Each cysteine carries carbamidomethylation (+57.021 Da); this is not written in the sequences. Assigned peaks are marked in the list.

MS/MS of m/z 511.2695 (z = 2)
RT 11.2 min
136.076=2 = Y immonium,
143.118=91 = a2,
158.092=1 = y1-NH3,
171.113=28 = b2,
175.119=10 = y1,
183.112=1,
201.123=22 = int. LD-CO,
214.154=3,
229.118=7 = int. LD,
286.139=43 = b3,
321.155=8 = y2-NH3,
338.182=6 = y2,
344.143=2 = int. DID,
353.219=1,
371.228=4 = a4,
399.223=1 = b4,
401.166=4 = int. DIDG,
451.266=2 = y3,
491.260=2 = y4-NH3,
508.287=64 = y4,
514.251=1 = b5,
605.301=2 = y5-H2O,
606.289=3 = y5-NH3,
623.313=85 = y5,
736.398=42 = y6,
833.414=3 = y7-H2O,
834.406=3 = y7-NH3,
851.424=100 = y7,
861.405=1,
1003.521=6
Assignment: GLDIDGIYR
Confidence: moderate
Could also be: GLDIDGLYR - very low
Neutral mass: 1020.524 Da

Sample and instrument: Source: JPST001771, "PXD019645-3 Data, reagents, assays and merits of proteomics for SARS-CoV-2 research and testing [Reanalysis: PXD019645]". Recorded for this sample: material: cells. Peptides were generated by digestion with trypsin. Recorded on Orbitrap Fusion Lumos.